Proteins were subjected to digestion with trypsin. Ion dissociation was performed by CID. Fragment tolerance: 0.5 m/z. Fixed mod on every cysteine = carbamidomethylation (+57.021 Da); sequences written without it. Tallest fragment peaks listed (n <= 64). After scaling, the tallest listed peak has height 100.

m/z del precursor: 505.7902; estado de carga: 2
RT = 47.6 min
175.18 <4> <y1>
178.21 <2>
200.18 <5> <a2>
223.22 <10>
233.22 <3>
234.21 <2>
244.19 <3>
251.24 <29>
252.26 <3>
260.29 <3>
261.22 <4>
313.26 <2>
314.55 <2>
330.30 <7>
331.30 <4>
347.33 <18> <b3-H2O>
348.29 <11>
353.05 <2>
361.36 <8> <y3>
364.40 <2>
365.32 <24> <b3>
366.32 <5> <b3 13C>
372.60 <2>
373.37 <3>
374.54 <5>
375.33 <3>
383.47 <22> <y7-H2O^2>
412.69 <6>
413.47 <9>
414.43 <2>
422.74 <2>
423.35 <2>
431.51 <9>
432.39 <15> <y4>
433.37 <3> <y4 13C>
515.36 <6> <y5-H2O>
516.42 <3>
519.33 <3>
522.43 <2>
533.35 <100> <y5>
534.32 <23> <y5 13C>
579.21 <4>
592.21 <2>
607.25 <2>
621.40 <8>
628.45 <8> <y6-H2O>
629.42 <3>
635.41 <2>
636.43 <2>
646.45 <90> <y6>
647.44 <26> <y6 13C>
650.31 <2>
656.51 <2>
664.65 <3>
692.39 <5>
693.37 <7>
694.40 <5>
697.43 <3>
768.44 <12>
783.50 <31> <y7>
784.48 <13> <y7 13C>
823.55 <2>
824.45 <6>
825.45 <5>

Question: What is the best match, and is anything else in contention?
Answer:
1. NLHLTASVR 0.99